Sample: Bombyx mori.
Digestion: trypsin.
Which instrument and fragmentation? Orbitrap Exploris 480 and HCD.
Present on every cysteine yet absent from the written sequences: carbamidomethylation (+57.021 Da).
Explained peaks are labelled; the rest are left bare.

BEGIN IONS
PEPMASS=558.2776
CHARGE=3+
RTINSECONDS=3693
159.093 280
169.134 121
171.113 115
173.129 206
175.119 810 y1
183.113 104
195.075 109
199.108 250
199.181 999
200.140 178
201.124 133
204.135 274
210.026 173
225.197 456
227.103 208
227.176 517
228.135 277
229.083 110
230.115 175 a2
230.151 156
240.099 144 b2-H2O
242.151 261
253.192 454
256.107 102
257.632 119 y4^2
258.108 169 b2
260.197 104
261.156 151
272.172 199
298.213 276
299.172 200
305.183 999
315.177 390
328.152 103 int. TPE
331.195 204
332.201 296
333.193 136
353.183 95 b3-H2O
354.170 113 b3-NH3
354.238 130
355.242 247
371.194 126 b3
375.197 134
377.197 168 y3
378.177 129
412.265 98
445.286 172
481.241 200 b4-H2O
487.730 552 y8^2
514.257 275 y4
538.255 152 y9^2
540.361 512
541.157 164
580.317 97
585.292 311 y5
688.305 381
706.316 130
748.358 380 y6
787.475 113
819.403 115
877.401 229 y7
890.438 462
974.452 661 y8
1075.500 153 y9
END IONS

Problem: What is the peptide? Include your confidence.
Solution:
* QELQVTPEYAHMAR, probability 99%

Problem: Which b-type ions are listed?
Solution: b2 and b3.

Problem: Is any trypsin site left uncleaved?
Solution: Missed cleavages: none.